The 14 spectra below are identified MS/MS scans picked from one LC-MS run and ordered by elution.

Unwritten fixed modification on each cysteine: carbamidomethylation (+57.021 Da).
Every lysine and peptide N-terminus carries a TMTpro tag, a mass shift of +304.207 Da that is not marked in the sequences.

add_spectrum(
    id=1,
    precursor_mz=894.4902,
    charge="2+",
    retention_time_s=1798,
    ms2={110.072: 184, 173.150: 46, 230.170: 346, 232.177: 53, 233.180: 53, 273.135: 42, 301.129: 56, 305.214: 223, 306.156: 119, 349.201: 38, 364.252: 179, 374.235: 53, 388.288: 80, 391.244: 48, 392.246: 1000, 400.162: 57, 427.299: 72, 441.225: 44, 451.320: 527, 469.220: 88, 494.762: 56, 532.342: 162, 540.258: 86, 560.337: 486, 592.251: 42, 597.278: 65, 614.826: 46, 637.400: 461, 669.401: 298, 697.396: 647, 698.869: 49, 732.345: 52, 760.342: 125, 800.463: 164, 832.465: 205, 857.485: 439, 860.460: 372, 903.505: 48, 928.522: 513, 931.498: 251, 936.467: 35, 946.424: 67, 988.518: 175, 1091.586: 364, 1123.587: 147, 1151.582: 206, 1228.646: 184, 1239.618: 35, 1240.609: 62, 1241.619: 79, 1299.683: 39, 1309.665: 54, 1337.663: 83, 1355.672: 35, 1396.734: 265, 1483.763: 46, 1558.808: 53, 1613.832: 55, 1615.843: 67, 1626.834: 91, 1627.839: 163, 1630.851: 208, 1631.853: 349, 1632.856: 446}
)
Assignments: 451.320 y1, 637.400 y2, 800.463 y3, 857.485 y4, 928.522 y5, 1091.586 y6, 1228.646 y7, 614.826 y7^2, 1299.683 y8, 1396.734 y9, 698.869 y9^2, 392.246 b1, 560.337 b3, 697.396 b4, 860.460 b5, 931.498 b6, 988.518 b7, 494.762 b7^2, 1151.582 b8, 1337.663 b9, 364.252 a1, 532.342 a3, 669.401 a4, 832.465 a5, 903.505 a6, 1123.587 a8, 1309.665 a9, 273.135 internal-HY-28, 301.129 internal-HY, 306.156 internal-PAH, 469.220 internal-PAHY, 540.258 internal-PAHYA, 597.278 internal-PAHYAG, 110.072 H immonium, 305.214 whole tag
Interpretation: SPAHYAGYWK
Confidence: secure
Alternatives: nothing close
PTMs: only the fixed ones; Calculated mass: 1786.9652 Da; Precursor mass error: +0.4 ppm; Intensity explained: 74%; Cleavages seen: 9 of 9; Protein match: Enoyl-CoA delta isomerase 1, mitochondrial (ECI1, P42126); Protein's organism: Homo sapiens; Order taken from the database: none

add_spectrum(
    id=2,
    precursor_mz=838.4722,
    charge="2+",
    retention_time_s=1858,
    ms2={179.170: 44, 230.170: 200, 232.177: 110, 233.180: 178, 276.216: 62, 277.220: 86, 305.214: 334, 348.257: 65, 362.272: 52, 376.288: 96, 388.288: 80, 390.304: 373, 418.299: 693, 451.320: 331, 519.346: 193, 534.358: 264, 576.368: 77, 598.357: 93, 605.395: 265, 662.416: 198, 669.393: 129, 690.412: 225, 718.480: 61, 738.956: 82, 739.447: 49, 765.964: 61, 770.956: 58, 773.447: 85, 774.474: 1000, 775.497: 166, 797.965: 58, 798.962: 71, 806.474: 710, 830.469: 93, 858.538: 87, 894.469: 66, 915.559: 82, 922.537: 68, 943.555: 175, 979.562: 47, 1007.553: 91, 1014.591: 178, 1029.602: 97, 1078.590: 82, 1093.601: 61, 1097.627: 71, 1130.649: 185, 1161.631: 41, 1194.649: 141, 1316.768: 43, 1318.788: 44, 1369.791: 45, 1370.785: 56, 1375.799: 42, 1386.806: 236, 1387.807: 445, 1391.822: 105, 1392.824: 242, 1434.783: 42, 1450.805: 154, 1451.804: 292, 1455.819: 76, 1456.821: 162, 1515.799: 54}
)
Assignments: 451.320 y1, 598.357 y2, 669.393 y3, 418.299 b1, 519.346 b2, 576.368 b3, 690.412 b4, 894.469 b6, 1007.553 b7, 1078.590 b8, 534.358 y2-64, 605.395 y3-64, 718.480 y4-64, 775.497 y5-64, 922.537 y6-64, 1093.601 y8-64, 1194.649 y9-64, 773.447 b5-64, 830.469 b6-64, 943.555 b7-64, 1014.591 b8-64, 1161.631 b9-64, 390.304 a1, 662.416 a4, 979.562 a7, 806.474 precursor-64^2, 305.214 whole tag
Interpretation: ITGNM(ox)GLAM(ox)K
Confidence: secure
Alternatives: nothing close
PTMs: oxidation on M5 and oxidation on M9; Calculated mass: 1674.9294 Da; Precursor mass error: +0.3 ppm; Intensity explained: 52%; Cleavages seen: 8 of 9; Protein match: Sterol carrier protein 2 (SCP2, P22307); Protein's organism: Homo sapiens; Order taken from the database: M5-G6

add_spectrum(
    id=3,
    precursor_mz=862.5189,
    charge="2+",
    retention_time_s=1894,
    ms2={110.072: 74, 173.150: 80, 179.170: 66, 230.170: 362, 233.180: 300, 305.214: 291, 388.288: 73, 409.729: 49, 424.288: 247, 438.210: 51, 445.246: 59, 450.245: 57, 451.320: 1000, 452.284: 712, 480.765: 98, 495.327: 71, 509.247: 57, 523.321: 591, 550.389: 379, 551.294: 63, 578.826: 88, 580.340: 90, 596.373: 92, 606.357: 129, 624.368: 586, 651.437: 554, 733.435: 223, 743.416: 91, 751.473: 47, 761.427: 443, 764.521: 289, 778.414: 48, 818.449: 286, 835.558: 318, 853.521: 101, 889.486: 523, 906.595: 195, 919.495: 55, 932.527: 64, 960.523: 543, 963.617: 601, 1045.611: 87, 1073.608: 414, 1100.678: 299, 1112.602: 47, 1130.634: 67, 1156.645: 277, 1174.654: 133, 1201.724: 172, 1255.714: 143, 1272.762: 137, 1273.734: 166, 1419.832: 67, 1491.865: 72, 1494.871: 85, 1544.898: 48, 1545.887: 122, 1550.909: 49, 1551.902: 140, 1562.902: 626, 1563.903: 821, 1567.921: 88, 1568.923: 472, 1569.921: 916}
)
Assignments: 451.320 y1, 550.389 y2, 651.437 y3, 764.521 y4, 835.558 y5, 906.595 y6, 963.617 y7, 1100.678 y8, 1201.724 y9, 1272.762 y10, 452.284 b1, 523.321 b2, 624.368 b3, 761.427 b4, 818.449 b5, 409.729 b5^2, 889.486 b6, 445.246 b6^2, 960.523 b7, 480.765 b7^2, 1073.608 b8, 1174.654 b9, 1273.734 b10, 606.357 b3-18, 743.416 b4-18, 1156.645 b9-18, 578.826 b9-18^2, 1255.714 b10-18, 424.288 a1, 495.327 a2, 596.373 a3, 733.435 a4, 932.527 a7, 1045.611 a8, 853.521 precursor-18^2, 110.072 H immonium, 305.214 whole tag
Interpretation: FATHGAALTVK
Confidence: secure
Alternatives: nothing close
PTMs: only the fixed ones; Calculated mass: 1723.0278 Da; Precursor mass error: -2.6 ppm; Intensity explained: 68%; Cleavages seen: 10 of 10; Protein match: Paraspeckle component 1 (PSPC1, Q8WXF1); Protein's organism: Homo sapiens; Order taken from the database: none

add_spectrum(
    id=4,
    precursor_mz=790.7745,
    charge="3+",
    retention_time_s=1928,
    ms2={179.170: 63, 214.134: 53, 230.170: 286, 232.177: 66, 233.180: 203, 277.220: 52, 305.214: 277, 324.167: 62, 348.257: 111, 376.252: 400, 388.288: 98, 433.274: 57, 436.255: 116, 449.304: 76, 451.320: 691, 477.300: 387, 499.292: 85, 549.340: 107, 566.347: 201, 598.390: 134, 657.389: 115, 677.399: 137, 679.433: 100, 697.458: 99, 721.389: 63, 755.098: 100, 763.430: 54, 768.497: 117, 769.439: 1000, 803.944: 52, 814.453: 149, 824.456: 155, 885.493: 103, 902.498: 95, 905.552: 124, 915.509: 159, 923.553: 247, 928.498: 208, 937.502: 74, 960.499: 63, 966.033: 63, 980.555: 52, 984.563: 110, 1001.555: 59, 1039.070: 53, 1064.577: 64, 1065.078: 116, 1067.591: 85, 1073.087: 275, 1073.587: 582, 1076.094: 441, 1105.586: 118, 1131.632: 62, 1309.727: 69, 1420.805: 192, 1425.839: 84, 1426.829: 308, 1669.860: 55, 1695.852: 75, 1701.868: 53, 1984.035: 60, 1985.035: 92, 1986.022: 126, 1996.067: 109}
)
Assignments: 451.320 y1, 566.347 y2, 679.433 y3, 923.553 y5, 1309.727 y9, 376.252 b1, 477.300 b2, 721.389 b4, 960.499 b15^2, 657.389 b4-64, 348.257 a1, 449.304 a2, 769.439 precursor-64^3, 305.214 whole tag
Interpretation: ATPM(ox)PSRPSTTPFIDK
Confidence: secure
Alternatives: nothing close
PTMs: oxidation on M4; Calculated mass: 2369.2910 Da; Precursor mass error: +4.5 ppm; Intensity explained: 38%; Cleavages seen: 8 of 15; Protein match: Microtubule-associated protein 4 (MAP4, P27816); Protein's organism: Homo sapiens; Order taken from the database: P3-M4, P5-R7, P8-T11, P12-F13

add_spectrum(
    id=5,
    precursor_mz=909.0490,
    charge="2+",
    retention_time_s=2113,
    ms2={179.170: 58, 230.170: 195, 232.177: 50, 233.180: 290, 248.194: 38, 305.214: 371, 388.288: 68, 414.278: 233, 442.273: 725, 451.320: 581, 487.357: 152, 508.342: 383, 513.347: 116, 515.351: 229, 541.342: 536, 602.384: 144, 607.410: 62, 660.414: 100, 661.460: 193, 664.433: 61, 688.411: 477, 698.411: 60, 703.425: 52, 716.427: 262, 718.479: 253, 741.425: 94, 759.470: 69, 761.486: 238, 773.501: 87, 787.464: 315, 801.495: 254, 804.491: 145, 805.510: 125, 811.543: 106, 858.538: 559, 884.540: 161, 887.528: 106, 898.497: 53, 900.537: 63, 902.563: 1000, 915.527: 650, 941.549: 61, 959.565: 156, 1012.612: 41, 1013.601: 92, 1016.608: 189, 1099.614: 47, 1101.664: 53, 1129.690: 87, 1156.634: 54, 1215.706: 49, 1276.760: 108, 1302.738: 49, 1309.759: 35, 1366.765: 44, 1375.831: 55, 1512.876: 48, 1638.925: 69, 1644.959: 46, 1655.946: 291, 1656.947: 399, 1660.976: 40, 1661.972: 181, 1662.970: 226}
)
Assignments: 451.320 y1, 508.342 y2, 607.410 y3, 664.433 y4, 761.486 y5, 858.538 y6, 1016.608 y8, 1129.690 y9, 1276.760 y10, 1375.831 y11, 442.273 b1, 541.342 b2, 688.411 b3, 801.495 b4, 959.565 b6, 1309.759 b10, 884.540 b5-18, 941.549 b6-18, 414.278 a1, 513.347 a2, 660.414 a3, 773.501 a4, 900.537 precursor-17^2, 305.214 whole tag
Interpretation: HVFLTGPPGVGK
Confidence: secure
Alternatives: nothing close
PTMs: only the fixed ones; Calculated mass: 1816.0856 Da; Precursor mass error: -1.2 ppm; Intensity explained: 47%; Cleavages seen: 10 of 11; Protein match: Cancer-related nucleoside-triphosphatase (NTPCR, Q9BSD7); Protein's organism: Homo sapiens; Order taken from the database: T5-G6

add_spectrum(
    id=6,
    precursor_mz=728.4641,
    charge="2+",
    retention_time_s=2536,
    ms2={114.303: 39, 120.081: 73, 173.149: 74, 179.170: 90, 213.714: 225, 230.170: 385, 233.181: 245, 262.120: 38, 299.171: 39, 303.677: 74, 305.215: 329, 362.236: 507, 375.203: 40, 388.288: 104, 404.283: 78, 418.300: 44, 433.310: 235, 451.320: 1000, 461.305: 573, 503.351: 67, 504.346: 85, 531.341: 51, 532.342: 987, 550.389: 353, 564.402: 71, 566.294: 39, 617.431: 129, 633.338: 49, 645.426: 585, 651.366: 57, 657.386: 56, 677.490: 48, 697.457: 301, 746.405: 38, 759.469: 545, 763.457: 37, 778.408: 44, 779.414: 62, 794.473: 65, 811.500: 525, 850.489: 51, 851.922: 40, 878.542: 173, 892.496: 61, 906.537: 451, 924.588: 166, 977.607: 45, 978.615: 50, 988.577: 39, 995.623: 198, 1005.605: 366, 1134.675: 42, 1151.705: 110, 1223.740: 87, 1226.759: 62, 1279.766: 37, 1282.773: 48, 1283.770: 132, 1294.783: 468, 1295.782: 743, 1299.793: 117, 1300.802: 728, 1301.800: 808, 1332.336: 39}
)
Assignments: 451.320 y1, 550.389 y2, 697.457 y3, 811.500 y4, 924.588 y5, 995.623 y6, 362.236 b1, 461.305 b2, 532.342 b3, 645.426 b4, 759.469 b5, 906.537 b6, 1005.605 b7, 794.473 y4-17, 988.577 b7-17, 433.310 a2, 504.346 a3, 617.431 a4, 878.542 a6, 977.607 a7, 262.120 internal-NF, 299.171 internal-AIN, 375.203 internal-INF, 120.081 F immonium, 305.215 whole tag, 978.615 a7 M+1
Interpretation: GVAINFVK
Confidence: secure
Alternatives: nothing close
PTMs: only the fixed ones; Calculated mass: 1454.9106 Da; Precursor mass error: +2.1 ppm; Intensity explained: 59%; Cleavages seen: 7 of 7; Protein match: Eukaryotic initiation factor 4A-III (EIF4A3, P38919); Protein's organism: Homo sapiens; Order taken from the database: none

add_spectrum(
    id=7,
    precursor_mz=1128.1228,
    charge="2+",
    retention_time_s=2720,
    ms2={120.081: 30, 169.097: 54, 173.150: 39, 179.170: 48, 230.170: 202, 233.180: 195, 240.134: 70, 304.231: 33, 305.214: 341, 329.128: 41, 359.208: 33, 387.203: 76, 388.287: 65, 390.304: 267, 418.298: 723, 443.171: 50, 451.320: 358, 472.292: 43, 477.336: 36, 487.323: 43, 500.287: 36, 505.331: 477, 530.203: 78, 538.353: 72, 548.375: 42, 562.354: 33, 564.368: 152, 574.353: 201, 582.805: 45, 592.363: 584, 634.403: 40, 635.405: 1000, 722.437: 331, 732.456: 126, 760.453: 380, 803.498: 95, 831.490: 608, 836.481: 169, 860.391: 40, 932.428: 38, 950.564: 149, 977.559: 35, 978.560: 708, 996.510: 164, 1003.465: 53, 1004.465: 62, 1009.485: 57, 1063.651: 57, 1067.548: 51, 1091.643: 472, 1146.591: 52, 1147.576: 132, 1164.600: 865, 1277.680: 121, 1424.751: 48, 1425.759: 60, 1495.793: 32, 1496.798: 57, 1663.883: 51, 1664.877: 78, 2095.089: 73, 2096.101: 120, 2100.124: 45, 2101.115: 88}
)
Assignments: 451.320 y1, 538.353 y2, 635.405 y3, 722.437 y4, 836.481 y5, 996.510 y6, 1067.548 y7, 1164.600 y8, 582.805 y8^2, 1277.680 y9, 1424.751 y10, 1495.793 y11, 1663.883 y13, 418.298 b1, 505.331 b2, 592.363 b3, 760.453 b5, 831.490 b6, 978.560 b7, 1091.643 b8, 1146.591 y8-18, 1147.576 y8-17, 487.323 b2-18, 574.353 b3-18, 390.304 a1, 477.336 a2, 564.368 a3, 732.456 a5, 803.498 a6, 950.564 a7, 1063.651 a8, 169.097 internal-PA, 240.134 internal-PAA, 329.128 internal-PAC, 387.203 internal-PAAF, 443.171 internal-PACN, 500.287 internal-PAAFL, 530.203 internal-PACNS, 120.081 F immonium, 305.214 whole tag, 1425.759 y10 M+1, 1496.798 y11 M+1, 1664.877 y13 M+1
Interpretation: LSSPAAFLPACNSPSK
Confidence: secure
Alternatives: nothing close
PTMs: only the fixed ones; Calculated mass: 2254.2277 Da; Precursor mass error: +1.5 ppm; Intensity explained: 87%; Cleavages seen: 14 of 15; Protein match: C2 domain-containing protein 5 (C2CD5, Q86YS7); Protein's organism: Homo sapiens; Order taken from the database: P4-A5

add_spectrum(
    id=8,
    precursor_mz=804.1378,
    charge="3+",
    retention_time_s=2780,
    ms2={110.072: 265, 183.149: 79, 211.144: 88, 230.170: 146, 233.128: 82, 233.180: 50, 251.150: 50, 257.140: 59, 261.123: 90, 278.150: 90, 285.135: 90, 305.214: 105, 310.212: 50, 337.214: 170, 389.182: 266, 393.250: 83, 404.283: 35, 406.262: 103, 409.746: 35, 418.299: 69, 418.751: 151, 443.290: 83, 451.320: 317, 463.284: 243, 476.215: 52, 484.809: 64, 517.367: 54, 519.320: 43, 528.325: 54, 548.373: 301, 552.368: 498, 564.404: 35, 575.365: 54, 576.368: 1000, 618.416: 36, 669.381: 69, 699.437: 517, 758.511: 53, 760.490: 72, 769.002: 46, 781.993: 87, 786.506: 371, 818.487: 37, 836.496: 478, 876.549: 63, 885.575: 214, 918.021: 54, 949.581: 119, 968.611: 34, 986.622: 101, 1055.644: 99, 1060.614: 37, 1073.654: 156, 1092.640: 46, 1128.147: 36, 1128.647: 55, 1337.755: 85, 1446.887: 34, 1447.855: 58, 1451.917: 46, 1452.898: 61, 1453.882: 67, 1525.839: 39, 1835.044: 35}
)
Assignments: 451.320 y1, 552.368 y2, 699.437 y3, 836.496 y4, 418.751 y4^2, 949.581 y5, 1337.755 y8, 669.381 y8^2, 1525.839 y10, 1835.044 y13, 918.021 y13^2, 406.262 b1, 463.284 b2, 576.368 b3, 786.506 b5, 885.575 b6, 986.622 b7, 1073.654 b8, 818.487 y4-18, 409.746 y4-18^2, 1060.614 y6-17, 968.611 b7-18, 1055.644 b8-18, 548.373 a3, 758.511 a5, 183.149 internal-IP-28, 211.144 internal-IP, 233.128 internal-PY-28, 251.150 internal-IH, 257.140 internal-HF-28, 261.123 internal-PY, 285.135 internal-HF, 310.212 internal-PIV, 389.182 internal-PYQ, 476.215 internal-SPYQ, 110.072 H immonium, 305.214 whole tag
Interpretation: TGIPIVTSPYQIHFTK
Confidence: secure
Alternatives: nothing close
PTMs: only the fixed ones; Calculated mass: 2409.3917 Da; Precursor mass error: -0.1 ppm; Intensity explained: 79%; Cleavages seen: 12 of 15; Protein match: Complement C3 (C3, Q2UVX4); Protein's organism: Bos taurus; Order taken from the database: P4-I5, P9-Q11

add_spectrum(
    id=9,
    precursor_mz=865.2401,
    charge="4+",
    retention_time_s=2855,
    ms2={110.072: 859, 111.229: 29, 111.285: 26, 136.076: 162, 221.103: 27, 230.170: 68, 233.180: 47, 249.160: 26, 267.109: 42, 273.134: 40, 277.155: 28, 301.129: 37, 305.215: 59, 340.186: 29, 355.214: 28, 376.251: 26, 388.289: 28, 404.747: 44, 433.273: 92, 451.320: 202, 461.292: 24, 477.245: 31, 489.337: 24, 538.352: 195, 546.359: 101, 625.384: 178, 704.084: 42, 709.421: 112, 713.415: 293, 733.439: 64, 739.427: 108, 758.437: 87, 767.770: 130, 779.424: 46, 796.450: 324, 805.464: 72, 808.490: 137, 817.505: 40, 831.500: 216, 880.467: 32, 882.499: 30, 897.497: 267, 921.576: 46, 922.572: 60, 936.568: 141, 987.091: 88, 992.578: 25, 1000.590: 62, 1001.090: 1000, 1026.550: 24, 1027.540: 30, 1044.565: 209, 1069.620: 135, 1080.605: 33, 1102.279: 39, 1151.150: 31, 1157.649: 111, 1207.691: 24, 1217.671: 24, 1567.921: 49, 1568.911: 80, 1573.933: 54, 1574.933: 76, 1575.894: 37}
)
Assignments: 451.320 y1, 538.352 y2, 625.384 y3, 739.427 y4, 796.450 y5, 897.497 y6, 1044.565 y7, 1157.649 y8, 433.273 b1, 546.359 b2, 709.421 b3, 808.490 b4, 921.576 b5, 733.439 b10^2, 831.500 b12^2, 936.568 b14^2, 1001.090 b15^2, 1069.620 b16^2, 713.415 b16^3, 1151.150 b17^2, 767.770 b17^3, 1207.691 b18^2, 805.464 b18^3, 779.424 y5-17, 880.467 y6-17, 1026.550 y7-18, 1027.540 y7-17, 992.578 b15-17^2, 249.160 internal-IY-28, 267.109 internal-EH, 273.134 internal-HY-28, 277.155 internal-IY, 301.129 internal-HY, 340.186 internal-PLE, 477.245 internal-PLEH, 110.072 H immonium, 136.076 Y immonium, 305.215 whole tag
Interpretation: QIYVISTVTRPVPLEHYLFTGNSSK
Confidence: secure
Alternatives: nothing close
PTMs: only the fixed ones; Calculated mass: 3456.9266 Da; Precursor mass error: +1.4 ppm; Intensity explained: 83%; Cleavages seen: 18 of 24; Protein match: Superkiller complex protein 2 (SKIC2, Q15477); Protein's organism: Homo sapiens; Order taken from the database: S6-R10, P11-V12, P13-L14

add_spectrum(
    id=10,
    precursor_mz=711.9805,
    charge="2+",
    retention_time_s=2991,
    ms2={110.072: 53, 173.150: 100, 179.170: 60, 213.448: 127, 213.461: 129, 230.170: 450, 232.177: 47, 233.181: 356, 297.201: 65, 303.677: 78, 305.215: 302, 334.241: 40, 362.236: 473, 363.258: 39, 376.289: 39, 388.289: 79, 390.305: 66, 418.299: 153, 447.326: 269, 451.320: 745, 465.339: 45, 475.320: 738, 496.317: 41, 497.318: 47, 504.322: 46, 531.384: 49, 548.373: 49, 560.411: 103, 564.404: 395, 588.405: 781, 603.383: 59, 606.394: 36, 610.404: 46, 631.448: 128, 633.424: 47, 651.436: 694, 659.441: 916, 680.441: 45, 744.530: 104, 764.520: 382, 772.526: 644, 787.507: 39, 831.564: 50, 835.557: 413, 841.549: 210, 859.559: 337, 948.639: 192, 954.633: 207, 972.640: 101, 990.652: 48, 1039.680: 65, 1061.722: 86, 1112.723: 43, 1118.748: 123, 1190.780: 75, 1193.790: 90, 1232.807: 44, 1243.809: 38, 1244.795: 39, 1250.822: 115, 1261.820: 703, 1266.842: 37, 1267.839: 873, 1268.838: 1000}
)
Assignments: 451.320 y1, 564.404 y2, 651.436 y3, 764.520 y4, 835.557 y5, 948.639 y6, 1061.722 y7, 362.236 b1, 475.320 b2, 588.405 b3, 659.441 b4, 772.526 b5, 859.559 b6, 972.640 b7, 633.424 y3-18, 841.549 b6-18, 954.633 b7-18, 334.241 a1, 447.326 a2, 560.411 a3, 631.448 a4, 744.530 a5, 831.564 a6, 305.215 whole tag
Interpretation: GLLALSLK
Confidence: secure
Alternatives: nothing close
PTMs: only the fixed ones; Calculated mass: 1421.9467 Da; Precursor mass error: -0.2 ppm; Intensity explained: 60%; Cleavages seen: 7 of 7; Protein match: Synaptotagmin-like protein 1 (SYTL1, Q8IYJ3); Protein's organism: Homo sapiens; Order taken from the database: none

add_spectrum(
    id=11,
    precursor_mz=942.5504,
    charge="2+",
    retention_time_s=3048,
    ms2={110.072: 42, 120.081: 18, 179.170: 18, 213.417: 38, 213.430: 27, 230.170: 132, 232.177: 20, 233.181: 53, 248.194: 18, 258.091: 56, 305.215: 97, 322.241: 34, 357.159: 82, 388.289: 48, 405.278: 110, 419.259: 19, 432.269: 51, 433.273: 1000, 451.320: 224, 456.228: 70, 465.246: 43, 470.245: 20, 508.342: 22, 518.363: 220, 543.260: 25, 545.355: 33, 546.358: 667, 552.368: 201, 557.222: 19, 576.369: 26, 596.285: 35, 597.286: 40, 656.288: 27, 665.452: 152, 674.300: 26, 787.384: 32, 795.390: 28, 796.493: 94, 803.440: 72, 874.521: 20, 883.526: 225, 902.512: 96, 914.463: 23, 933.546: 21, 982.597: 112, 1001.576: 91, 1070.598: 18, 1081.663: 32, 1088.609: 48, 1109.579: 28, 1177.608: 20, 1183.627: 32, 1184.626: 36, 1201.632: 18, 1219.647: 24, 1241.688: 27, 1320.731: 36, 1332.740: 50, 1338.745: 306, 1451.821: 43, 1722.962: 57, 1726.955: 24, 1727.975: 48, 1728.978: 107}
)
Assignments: 451.320 y1, 552.368 y2, 665.452 y3, 796.493 y4, 883.526 y5, 982.597 y6, 1081.663 y7, 1241.688 y8, 1338.745 y9, 1451.821 y10, 433.273 b1, 546.358 b2, 803.440 b4, 902.512 b5, 1001.576 b6, 1088.609 b7, 1219.647 b8, 1332.740 b9, 1320.731 y9-18, 1070.598 b7-18, 1201.632 b8-18, 405.278 a1, 518.363 a2, 874.521 a5, 933.546 precursor-18^2, 258.091 internal-PC, 357.159 internal-PCV, 456.228 internal-PCVV, 470.245 internal-IPCV, 543.260 internal-PCVVS, 674.300 internal-PCVVSM, 305.215 whole tag
Interpretation: QIPCVVSMLTK
Confidence: secure
Alternatives: nothing close
PTMs: only the fixed ones; Calculated mass: 1883.0870 Da; Precursor mass error: -0.4 ppm; Intensity explained: 78%; Cleavages seen: 10 of 10; Protein match: Caspase-7 (CASP7, P55210); Protein's organism: Homo sapiens; Order taken from the database: none

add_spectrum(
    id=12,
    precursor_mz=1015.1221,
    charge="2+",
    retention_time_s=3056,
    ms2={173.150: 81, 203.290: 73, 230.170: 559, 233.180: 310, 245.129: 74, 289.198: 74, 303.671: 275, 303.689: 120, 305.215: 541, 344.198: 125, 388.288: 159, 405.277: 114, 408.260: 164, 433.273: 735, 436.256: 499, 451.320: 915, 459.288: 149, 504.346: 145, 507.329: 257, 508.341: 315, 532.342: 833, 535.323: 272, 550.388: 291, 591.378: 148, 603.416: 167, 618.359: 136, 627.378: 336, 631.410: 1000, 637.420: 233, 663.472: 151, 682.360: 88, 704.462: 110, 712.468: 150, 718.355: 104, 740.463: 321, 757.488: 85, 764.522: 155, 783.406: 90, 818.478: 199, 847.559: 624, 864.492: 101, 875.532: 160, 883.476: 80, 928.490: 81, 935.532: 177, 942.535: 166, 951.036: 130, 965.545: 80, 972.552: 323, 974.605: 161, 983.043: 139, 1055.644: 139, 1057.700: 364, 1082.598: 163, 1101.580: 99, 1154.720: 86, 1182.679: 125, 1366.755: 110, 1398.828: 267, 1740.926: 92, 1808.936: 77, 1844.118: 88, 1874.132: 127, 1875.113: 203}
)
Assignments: 451.320 y1, 550.388 y2, 663.472 y3, 764.522 y4, 1055.644 y6, 1154.720 y7, 1398.828 y9, 433.273 b1, 532.342 b2, 631.410 b3, 875.532 b5, 974.605 b6, 405.277 a1, 504.346 a2, 603.416 a3, 344.198 internal-VPF, 305.215 whole tag
Interpretation: QVVPFVYQTIVK
Confidence: secure
Alternatives: nothing close
PTMs: only the fixed ones; Calculated mass: 2028.2269 Da; Precursor mass error: +1.4 ppm; Intensity explained: 41%; Cleavages seen: 9 of 11; Protein match: 5'-3' exoribonuclease 1 (XRN1, Q8IZH2); Protein's organism: Homo sapiens; Order taken from the database: P4-F5, Y7-Q8

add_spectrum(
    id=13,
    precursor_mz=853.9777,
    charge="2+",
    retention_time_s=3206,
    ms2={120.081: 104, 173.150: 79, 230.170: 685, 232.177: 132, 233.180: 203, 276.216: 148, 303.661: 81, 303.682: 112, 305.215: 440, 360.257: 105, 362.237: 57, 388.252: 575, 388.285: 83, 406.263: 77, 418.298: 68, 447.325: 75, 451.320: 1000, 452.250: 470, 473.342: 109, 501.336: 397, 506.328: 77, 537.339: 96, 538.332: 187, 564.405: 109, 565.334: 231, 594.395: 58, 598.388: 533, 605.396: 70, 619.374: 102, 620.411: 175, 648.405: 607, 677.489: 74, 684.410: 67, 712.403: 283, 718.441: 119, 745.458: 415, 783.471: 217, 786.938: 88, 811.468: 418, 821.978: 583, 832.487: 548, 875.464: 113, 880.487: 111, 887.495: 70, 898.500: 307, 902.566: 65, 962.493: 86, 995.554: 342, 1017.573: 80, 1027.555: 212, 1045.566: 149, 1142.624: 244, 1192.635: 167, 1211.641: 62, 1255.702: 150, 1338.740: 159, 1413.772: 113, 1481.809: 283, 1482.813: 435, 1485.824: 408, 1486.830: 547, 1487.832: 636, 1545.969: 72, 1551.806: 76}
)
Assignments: 451.320 y1, 598.388 y2, 745.458 y3, 832.487 y4, 995.554 y5, 1142.624 y6, 1255.702 y7, 452.250 b1, 565.334 b2, 712.403 b3, 875.464 b4, 962.493 b5, 501.336 b2-64, 648.405 b3-64, 811.468 b4-64, 898.500 b5-64, 1045.566 b6-64, 1192.635 b7-64, 537.339 a2, 684.410 a3, 821.978 precursor-64^2, 120.081 F immonium, 305.215 whole tag
Interpretation: M(ox)LFYSFFK
Confidence: secure
Alternatives: nothing close
PTMs: oxidation on M1; Calculated mass: 1705.9399 Da; Precursor mass error: +0.6 ppm; Intensity explained: 52%; Cleavages seen: 7 of 7; Protein match: U6 snRNA-associated Sm-like protein LSm2 (LSM2, Q9Y333); Protein's organism: Homo sapiens; Order taken from the database: none

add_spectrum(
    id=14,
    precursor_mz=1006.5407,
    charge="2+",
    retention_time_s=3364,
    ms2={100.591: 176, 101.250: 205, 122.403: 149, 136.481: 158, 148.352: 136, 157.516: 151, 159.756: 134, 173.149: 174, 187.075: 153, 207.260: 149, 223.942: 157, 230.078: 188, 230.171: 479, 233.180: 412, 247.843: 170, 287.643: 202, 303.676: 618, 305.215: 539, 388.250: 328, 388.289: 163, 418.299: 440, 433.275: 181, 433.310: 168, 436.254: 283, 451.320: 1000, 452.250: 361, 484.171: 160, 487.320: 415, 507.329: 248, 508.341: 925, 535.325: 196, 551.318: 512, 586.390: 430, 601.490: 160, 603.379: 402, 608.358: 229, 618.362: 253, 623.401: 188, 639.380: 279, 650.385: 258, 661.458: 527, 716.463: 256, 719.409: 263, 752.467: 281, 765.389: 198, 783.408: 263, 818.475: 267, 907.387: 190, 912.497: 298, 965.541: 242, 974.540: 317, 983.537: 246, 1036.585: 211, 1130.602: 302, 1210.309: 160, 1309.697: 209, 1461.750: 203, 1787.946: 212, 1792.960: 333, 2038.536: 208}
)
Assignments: 451.320 y1, 508.341 y2, 639.380 y3, 752.467 y4, 912.497 y5, 983.537 y6, 1130.602 y7, 1461.750 y10, 452.250 b1, 551.318 b2, 783.408 b4, 433.310 y1-18, 487.320 b2-64, 618.362 b3-64, 719.409 b4-64, 765.389 b4-18, 818.475 b5-64, 965.541 b6-64, 1036.585 b7-64, 1309.697 b9-64, 974.540 precursor-64^2, 305.215 whole tag
Interpretation: M(ox)VMTVFACLMGK
Confidence: secure
Alternatives: nothing close
PTMs: oxidation on M1; Calculated mass: 2011.0624 Da; Precursor mass error: +2.2 ppm; Intensity explained: 45%; Cleavages seen: 10 of 11; Order taken from the database: M3-T4

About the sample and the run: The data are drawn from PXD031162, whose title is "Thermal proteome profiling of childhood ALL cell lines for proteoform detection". The sample material stems from Homo sapiens. The sample: material: cells; health: childhood B cell precursor acute lymphoblastic leukemia; extract: soluble protein after heat treatment; fraction: 56. Proteins were digested with trypsin. The fragmentation method was HCD, and the measurements were made on Q Exactive HF.